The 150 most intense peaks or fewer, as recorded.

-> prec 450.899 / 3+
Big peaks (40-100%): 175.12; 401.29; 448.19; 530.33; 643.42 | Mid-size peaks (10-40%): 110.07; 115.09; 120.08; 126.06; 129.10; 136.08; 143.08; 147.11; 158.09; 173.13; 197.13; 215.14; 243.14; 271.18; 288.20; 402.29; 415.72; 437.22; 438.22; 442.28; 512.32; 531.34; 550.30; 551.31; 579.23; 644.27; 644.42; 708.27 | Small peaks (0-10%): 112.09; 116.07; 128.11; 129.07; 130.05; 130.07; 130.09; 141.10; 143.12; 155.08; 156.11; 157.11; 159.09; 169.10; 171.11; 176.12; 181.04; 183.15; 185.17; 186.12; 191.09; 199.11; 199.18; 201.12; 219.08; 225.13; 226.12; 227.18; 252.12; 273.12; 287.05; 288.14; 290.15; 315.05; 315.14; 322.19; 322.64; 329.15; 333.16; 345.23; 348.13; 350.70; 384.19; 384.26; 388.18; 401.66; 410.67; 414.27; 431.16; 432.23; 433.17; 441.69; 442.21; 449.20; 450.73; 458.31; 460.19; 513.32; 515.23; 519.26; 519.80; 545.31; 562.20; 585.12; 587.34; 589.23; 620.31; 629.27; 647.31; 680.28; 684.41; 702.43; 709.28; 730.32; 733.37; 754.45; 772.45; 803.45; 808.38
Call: (cam)-M(ox)KDMELELLR 45%; alternatively M(ox)K(cam)DMELELLR 30%
Measured neutral mass: 1349.675 Da
Peak identities, assuming the first: 530.33 = y4, 175.12 = y1, 401.29 = y3, 448.19 = b3, 643.42 = y5, 708.27 = b5, 288.20 = y2, 531.34 = y4 M+1, 512.32 = y4-H2O, 579.23 = b4, 215.14 = int EL-CO, 243.14 = int EL, 644.42 = y5 M+1, 158.09 = y1-NH3, 644.27 = b5-CH4SO, 271.18 = y2-NH3, 402.29 = y3 M+1, 333.16 = b2, 449.20 = b3 M+1, 199.18 = int LL-CO, 176.12 = y1 M+1, 709.28 = b5 M+1, 680.28 = a5, 384.19 = b3-CH4SO, 431.16 = b3-NH3, 227.18 = int LL, 112.09 = imm(R-NH3), 754.45 = y6-H2O, 515.23 = b4-CH4SO, 513.32 = y4-H2O M+1, 157.11 = y1-H2O, 384.26 = y3-NH3, 562.20 = b4-NH3, 225.13 = int EL-H2O, 159.09 = y1-NH3 M+1

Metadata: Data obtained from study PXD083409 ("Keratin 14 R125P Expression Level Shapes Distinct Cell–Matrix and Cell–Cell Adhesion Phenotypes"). This sample is of Homo sapiens origin. Sample details: material: integrin adhesion complexes from keratinocytes; time: 72 h culture; extract: DTBP-crosslinked integrin adhesion complex isolation, in-gel trypsin digestion. The digesting enzyme was trypsin. The data come from Q Exactive HF.